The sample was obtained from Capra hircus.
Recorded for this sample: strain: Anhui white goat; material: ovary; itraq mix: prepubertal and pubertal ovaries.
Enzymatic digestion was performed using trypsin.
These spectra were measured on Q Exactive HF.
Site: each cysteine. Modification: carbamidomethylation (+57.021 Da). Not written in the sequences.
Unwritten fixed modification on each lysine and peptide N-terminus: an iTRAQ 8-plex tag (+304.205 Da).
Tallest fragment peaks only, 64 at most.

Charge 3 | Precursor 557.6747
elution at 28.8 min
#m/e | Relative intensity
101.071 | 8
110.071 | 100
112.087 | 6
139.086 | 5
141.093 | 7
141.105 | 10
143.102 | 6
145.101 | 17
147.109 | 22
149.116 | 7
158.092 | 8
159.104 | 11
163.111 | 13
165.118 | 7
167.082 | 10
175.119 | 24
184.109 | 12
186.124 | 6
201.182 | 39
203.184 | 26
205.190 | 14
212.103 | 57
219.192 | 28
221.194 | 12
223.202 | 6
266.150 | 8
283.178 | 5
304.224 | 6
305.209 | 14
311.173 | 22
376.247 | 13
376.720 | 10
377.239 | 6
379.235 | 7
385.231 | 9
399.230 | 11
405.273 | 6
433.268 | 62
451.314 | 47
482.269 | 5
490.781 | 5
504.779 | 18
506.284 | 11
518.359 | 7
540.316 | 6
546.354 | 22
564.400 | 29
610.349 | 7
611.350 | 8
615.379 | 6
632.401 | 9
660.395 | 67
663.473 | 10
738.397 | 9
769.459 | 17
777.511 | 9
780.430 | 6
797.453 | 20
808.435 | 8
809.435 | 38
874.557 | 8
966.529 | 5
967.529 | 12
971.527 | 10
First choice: QLNHPNVIK
Assignment confidence: firm, 99%
Alternative assignments: none found
Theoretical neutral mass: 1670.0089 Da | Precursor error: -4.0 ppm | Share of listed intensity explained: 54% | Bonds covered: 8 of 8 | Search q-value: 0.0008 | Neutral mass: 1670.002 Da
Labelled peaks: 101.071 is imm(Q), 110.071 is imm(H), 184.109 is int. PN-CO, 212.103 is int. PN, 305.209 is intact tag, 311.173 is int. PNV, 399.230 is b4++, 405.273 is a1+, 433.268 is b1+, 451.314 is y1+, 504.779 is b6++, 518.359 is a2+, 546.354 is b2+, 564.400 is y2+, 632.401 is a3+, 660.395 is b3+, 663.473 is y3+, 769.459 is a4+, 777.511 is y4+, 780.430 is b4-NH3+, 797.453 is b4+, 874.557 is y5+